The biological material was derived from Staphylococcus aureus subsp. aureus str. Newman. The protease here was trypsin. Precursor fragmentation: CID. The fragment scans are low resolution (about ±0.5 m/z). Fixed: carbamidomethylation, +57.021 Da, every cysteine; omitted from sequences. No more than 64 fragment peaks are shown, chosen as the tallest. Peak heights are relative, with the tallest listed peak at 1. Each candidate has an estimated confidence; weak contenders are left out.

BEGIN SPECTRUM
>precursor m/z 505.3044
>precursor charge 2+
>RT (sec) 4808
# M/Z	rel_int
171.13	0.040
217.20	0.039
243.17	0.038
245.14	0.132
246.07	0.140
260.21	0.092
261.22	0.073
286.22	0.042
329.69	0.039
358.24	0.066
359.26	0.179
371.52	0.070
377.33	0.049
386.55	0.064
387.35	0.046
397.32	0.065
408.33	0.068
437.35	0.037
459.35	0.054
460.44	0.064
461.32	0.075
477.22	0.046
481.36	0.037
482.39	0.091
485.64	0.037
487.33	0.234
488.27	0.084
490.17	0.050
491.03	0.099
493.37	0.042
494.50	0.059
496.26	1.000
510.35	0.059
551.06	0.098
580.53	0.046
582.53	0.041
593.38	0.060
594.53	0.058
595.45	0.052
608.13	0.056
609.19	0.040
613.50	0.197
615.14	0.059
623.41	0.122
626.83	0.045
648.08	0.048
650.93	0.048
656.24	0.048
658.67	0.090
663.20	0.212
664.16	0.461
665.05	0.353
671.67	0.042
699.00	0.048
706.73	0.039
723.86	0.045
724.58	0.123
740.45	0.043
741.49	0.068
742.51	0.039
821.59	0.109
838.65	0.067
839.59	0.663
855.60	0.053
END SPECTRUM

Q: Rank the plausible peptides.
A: GIDTLIIEK[+8.0142], 0.99

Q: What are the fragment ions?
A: [(171.13, "b2"), (286.22, "b3"), (359.26, "a4"), (397.32, "y3"), (482.39, "b5-H2O"), (493.37, "y4-NH3"), (496.26, "precursor-H2O^2"), (510.35, "y4"), (613.50, "b6"), (623.41, "y5"), (724.58, "y6"), (821.59, "y7-H2O"), (839.59, "y7"), (855.60, "b8")]

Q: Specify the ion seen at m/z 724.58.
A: m/z 724.58 is assigned as y6, that is, the last 6 residues (TLIIEK), charge 1+.

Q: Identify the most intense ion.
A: The signal at m/z 496.26 is annotated precursor-H2O^2: the whole peptide after loss of water.